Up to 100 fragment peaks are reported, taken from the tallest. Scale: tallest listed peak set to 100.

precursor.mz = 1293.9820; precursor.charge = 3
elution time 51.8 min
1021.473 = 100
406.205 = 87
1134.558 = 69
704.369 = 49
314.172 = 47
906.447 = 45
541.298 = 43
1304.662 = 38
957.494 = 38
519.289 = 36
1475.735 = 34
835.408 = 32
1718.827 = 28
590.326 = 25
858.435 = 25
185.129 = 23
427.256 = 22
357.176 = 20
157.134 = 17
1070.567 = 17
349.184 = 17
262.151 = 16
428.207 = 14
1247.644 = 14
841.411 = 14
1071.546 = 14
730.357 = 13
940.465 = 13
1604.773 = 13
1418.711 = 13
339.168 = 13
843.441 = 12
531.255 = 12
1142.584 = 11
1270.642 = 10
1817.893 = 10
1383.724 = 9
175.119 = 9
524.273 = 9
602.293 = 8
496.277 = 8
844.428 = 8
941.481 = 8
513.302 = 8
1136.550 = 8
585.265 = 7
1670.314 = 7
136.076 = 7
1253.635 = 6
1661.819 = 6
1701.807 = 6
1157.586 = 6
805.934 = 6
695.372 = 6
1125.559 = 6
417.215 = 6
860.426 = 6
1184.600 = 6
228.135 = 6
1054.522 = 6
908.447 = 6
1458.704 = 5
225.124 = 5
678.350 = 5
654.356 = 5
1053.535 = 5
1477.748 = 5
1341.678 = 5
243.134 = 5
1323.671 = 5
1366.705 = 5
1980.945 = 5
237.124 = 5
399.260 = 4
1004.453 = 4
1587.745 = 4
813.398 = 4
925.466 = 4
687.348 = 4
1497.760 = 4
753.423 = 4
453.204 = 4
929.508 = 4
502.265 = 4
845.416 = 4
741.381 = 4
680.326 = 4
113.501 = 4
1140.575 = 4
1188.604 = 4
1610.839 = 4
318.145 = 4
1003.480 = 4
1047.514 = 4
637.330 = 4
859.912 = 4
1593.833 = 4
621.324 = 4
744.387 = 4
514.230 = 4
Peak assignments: 175.119 y1 +R, 262.151 y2 +S, 349.184 y3 +S, 406.205 y4 +G, 519.289 y5 +L, 590.326 y6 +A, 704.369 y7 +N, 835.408 y8 +M, 906.447 y9 +A, 1021.473 y10 +D, 1134.558 y11 +I, 1247.644 y12 +L, 1304.662 y13 +G, 1418.711 y14 +N, 1475.735 y15 +G, 1604.773 y16 +E, 1718.827 y17 +N, 859.912 y17 2+, 1817.893 y18 +V, 1980.945 y19 +Y, 1670.314 y32 2+, 185.129 b2 +AI, 314.172 b3 +E, 427.256 b4 +L, 541.298 b5 +N, 695.372 b7 +PG, 858.435 b8 +Y, 1071.546 b10 +VN, 1142.584 b11 +A, 1270.642 b12 +Q, 1383.724 b13 +L, 1497.760 b14 +N, 502.265 y5-NH3, 687.348 y7-NH3, 1004.453 y10-NH3, 1458.704 y15-NH3, 1587.745 y16-NH3, 1661.819 y32-NH3 2+, 524.273 b5-NH3, 621.324 b6-NH3, 678.350 b7-NH3, 841.411 b8-NH3, 1053.535 b10-H2O, 1054.522 b10-NH3, 1125.559 b11-NH3, 1366.705 b13-NH3, 1593.833 b15-NH3, 157.134 a2, 399.260 a4, 513.302 a5, 225.124 IE-H2O internal, 228.135 LN internal, 243.134 IE internal, 318.145 PGY internal, 339.168 ELN-H2O internal, 357.176 ELN internal, 417.215 PGYV internal, 531.255 PGYVN internal, 602.293 PGYVNA internal, 136.076 imm(Y)
Suggested sequence: AIELNPGYVNAQLNLSTTYVNEGNGLIDAMNALGSSR - 99%
Modified residues: none
Formula: C166H267N47O58S
Theoretical neutral mass: 3878.9109 Da
Precursor error: +3.4 ppm
Matched intensity: 79%
Protein's organism: Cellulophaga lytica
Neutral mass: 3878.924 Da

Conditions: Organisms in this study: Cellulophaga lytica and Pseudosulfitobacter pseudonitzschiae. Recorded for this sample: material: cells from agar colonies; medium: RMAR agar (1.2% agar). The digest was prepared with trypsin. For these measurements the instrument was Orbitrap Exploris 480 and fragmentation was done by HCD.